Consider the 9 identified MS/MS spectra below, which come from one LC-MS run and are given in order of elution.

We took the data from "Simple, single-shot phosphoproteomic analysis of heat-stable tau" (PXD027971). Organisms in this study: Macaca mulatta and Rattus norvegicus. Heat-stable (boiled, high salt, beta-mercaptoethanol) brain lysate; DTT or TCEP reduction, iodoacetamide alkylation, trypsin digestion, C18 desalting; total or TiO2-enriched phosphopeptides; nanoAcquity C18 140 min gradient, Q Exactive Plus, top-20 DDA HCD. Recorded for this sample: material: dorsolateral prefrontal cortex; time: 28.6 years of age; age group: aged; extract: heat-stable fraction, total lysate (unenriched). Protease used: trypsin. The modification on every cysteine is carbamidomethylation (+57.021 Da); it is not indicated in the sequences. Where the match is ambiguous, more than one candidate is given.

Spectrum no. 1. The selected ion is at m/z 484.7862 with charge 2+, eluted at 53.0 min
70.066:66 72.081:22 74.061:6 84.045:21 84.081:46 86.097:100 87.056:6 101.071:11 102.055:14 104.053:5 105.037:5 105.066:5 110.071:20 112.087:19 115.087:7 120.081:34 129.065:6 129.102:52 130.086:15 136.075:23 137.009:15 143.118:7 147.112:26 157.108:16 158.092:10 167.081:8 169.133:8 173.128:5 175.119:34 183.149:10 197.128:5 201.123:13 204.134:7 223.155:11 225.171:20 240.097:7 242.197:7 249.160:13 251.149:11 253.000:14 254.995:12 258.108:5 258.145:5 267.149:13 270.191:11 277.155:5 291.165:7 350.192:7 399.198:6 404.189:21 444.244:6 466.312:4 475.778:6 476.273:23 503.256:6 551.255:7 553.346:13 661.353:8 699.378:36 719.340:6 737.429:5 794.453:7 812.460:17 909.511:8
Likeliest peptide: RLPVSPSGR (0.99)
Mods: none | Share of listed intensity explained: 43%
Matched peaks:
imm L/I	86.097
imm P	70.066
y7+	699.378
y1+	175.119
precursor-NH3++	476.273
imm V	72.081
imm R-NH3	112.087
y8+	812.460
y1-H2O+	157.108
b5+	553.346
b2+	270.191
y1-NH3+	158.092
y7++	350.192
a2+	242.197
b8+	794.453
precursor-H2O++	475.778
y5+	503.256
y4-NH3+	399.198
b7+	737.429
b4+	466.312

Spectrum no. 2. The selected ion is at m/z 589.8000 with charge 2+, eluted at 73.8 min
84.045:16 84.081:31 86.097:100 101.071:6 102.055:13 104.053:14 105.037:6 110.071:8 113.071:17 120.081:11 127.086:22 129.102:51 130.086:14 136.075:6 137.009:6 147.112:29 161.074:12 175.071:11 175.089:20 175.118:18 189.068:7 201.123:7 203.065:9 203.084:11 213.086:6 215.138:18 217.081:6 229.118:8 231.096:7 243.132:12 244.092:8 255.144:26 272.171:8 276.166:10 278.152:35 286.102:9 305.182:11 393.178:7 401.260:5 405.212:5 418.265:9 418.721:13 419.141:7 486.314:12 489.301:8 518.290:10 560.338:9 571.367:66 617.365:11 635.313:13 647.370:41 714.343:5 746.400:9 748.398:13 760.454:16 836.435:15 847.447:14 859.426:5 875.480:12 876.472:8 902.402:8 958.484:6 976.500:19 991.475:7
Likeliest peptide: DSTDISAALGTK (0.99)
Mods: none | Share of listed intensity explained: 38%
Matched peaks:
imm L/I	86.097
y1-H2O+	129.102
y7+	647.370
imm K-NH3	84.081
y1+	147.112
y8+	760.454
y1-NH3+	130.086
y9+	875.480
a2+	175.071
y3+	305.182
y6+	560.338
b2+	203.065
y4+	418.265
b3-H2O+	286.102
y5+	489.301
b4+	419.141

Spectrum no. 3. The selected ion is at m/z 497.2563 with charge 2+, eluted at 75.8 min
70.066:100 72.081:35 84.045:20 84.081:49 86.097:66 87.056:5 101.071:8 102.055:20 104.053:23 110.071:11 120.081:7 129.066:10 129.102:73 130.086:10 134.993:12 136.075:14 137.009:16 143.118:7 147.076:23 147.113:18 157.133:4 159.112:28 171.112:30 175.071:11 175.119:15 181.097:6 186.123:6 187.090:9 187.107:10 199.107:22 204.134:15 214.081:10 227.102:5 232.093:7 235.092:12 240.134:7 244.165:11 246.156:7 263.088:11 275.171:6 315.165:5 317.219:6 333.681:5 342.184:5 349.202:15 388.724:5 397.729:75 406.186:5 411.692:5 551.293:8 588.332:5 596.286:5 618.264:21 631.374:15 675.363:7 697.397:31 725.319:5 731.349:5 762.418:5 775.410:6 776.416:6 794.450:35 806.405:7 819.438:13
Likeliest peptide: SSGMSNLLGK (0.99)
Mods: none | Share of listed intensity explained: 35%
Matched peaks:
y1-H2O+	129.102
imm L/I	86.097
imm K-NH3	84.081
imm M	104.053
a2+	147.076
y1+	147.113
y6+	631.374
y2+	204.134
y8+	819.438
b2+	175.071
y1-NH3+	130.086
y2-NH3+	187.107
b3-H2O+	214.081
b3+	232.093
y3+	317.219
y2-H2O+	186.123
imm N	87.056
int. SNL	315.165
y7+	762.418

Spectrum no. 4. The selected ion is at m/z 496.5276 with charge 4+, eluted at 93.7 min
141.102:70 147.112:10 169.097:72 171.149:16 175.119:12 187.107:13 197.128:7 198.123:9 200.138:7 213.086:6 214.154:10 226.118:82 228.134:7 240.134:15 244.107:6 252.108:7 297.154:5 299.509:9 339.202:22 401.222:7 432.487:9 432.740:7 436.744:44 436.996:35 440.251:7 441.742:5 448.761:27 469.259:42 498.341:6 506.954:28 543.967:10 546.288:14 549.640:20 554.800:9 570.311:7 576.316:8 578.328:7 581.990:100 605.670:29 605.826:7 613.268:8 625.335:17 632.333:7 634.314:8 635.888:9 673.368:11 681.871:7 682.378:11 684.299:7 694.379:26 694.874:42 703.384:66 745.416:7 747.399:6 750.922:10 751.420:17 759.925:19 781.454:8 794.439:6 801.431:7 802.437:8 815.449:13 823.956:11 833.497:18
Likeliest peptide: APAPQLPSIPDRSPRPQR (0.90)
Mods: none | Share of listed intensity explained: 75%
Matched peaks:
y15+++	581.990
int. PQ	226.118
b2+	169.097
a2+	141.102
y12++	703.384
y15++++	436.744
y12+++	469.259
y12-NH3++	694.874
y15++++ 13C	436.996
y16+++	605.670
y13+++	506.954
y7++	448.761
y12-H2O++	694.379
int. PQL	339.202
y14+++	549.640
y13++	759.925
y13-NH3++	751.420
b3+	240.134
y9-NH3++	546.288
y14-NH3++	815.449
y1+	175.119
y14++	823.956
y13-H2O++	750.922
y7+++	299.509
int. PQ-CO	198.123
y9++	554.800
y7-NH3++	440.251
b6+	578.328
int. PD	213.086
int. APQ	297.154

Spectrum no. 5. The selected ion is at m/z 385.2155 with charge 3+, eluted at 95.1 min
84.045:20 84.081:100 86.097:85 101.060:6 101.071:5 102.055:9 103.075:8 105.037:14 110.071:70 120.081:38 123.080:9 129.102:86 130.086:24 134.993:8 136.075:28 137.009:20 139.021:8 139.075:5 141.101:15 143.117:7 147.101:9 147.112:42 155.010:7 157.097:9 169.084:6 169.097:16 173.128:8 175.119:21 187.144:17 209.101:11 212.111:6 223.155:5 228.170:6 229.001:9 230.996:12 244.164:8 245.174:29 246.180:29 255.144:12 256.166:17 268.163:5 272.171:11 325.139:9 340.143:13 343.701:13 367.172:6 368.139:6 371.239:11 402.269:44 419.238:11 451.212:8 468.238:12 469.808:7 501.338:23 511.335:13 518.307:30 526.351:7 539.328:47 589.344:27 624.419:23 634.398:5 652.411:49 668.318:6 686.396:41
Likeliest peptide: KMAHPAVFPR (0.99)
Mods: none | Share of listed intensity explained: 32%
Matched peaks:
imm K-NH3	84.081
imm H	110.071
y6+	686.396
imm F	120.081
y4+	518.307
y5+	589.344
y1+	175.119
int. MAH	340.143
y6++	343.701
y2-NH3+	255.144
b4+	468.238
y3+	419.238
y2+	272.171
b4-NH3+	451.212
int. PAV	268.163

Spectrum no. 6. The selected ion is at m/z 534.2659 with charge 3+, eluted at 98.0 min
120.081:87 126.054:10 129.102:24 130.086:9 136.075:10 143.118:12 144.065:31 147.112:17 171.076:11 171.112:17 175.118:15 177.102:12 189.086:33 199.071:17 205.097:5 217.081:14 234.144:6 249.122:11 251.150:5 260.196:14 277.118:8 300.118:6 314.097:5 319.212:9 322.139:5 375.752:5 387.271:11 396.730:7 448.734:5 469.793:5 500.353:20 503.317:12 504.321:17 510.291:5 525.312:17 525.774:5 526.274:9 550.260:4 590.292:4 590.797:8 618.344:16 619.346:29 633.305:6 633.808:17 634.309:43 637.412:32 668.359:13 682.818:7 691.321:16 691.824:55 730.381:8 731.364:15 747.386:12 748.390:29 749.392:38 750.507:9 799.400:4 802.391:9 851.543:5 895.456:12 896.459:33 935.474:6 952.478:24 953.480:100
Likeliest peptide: KGLSTEDAMSAYISK (0.90)
Mods: none | Share of listed intensity explained: 9%
Matched peaks:
y1-H2O+	129.102
y1+	147.112
y6+	668.359
imm Y	136.075
y1-NH3+	130.086
b8+	802.391
y2+	234.144
y4+	510.291
y7+	799.400

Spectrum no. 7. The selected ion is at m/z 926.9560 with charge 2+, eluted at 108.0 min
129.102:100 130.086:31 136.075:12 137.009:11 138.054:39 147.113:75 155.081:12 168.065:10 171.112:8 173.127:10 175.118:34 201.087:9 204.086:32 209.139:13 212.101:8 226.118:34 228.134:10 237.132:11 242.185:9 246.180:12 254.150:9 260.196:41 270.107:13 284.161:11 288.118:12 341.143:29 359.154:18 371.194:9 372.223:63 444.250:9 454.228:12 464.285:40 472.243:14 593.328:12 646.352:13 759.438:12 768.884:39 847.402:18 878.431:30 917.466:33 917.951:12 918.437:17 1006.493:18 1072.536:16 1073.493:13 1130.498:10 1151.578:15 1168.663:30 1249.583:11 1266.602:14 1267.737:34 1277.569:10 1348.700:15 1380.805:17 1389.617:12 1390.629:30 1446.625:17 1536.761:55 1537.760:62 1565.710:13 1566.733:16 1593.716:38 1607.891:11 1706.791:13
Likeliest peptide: TSQPNYRPQGMEGFLK (0.99)
Mods: none | Share of listed intensity explained: 44% | Species: Macaca mulatta
Matched peaks:
y1-H2O+	129.102
y1+	147.113
y13+ 13C	1537.760
y13+	1536.761
y2+	260.196
y4+	464.285
y13++	768.884
b14+	1593.716
y1-NH3+	130.086
b7+	847.402
y9+	1006.493
precursor-NH3++	918.437
a14+	1565.710
b15+	1706.791
b12+	1389.617
precursor-H2O++	917.951
imm Y	136.075
y5+	593.328
y2-H2O+	242.185

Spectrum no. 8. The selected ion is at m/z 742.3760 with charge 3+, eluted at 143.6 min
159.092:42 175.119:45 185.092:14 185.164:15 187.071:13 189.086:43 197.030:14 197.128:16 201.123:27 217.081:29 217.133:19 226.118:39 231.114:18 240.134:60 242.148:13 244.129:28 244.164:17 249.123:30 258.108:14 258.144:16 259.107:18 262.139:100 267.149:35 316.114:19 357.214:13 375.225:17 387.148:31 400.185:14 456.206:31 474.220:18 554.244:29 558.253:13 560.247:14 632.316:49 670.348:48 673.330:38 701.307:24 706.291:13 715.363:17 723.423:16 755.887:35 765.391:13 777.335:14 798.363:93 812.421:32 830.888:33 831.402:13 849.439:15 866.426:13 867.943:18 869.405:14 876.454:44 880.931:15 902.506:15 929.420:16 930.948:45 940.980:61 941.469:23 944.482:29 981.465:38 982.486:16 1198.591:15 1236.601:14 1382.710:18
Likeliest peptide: SEKEQLQALNDRFAGYIDK (0.99)
Mods: none | Share of listed intensity explained: 31%
Matched peaks:
y2+	262.139
y16++	940.980
y15++	876.454
a2+	189.086
y13++	755.887
y14++	812.421
b4-H2O+	456.206
b2+	217.081
y2-H2O+	244.129
y15-NH3++	867.943
y12+	1382.710
b4+	474.220
b6+	715.363
y3+	375.225
b17++	982.486
y10+	1198.591
y3-H2O+	357.214

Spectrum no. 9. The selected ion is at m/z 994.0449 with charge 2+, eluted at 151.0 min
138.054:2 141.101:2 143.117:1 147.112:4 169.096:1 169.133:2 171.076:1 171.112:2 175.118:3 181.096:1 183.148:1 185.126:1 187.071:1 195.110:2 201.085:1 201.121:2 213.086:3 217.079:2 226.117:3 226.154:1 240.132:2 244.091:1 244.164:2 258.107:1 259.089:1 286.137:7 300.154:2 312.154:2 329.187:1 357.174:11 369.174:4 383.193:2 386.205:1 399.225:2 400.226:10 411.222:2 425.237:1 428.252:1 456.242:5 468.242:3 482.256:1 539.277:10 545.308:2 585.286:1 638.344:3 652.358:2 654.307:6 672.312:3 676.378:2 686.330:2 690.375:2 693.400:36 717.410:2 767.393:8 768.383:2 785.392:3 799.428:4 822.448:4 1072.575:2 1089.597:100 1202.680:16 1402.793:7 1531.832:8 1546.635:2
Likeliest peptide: ADVAVESLIPGLEPPVPQR (0.99)
Mods: none | Share of listed intensity explained: 76%
Matched peaks:
y10+	1089.597
y6+	693.400
y11+	1202.680
b4+	357.174
y3+	400.226
b8-H2O+	767.393
y14+	1531.832
b3+	286.137
y13+	1402.793
b7-H2O+	654.307
b5+	456.242
y7+	822.448
y1+	175.118
b7+	672.312
int. PQ	226.117
b8+	785.392
int. SL	201.121
int. VA	171.112
int. AVE	300.154
y6-NH3+	676.378
y10-NH3+	1072.575
int. ES	217.079
y10++	545.308
int. PP	195.110
b6+	585.286
int. VA-CO	143.117
b2+	187.071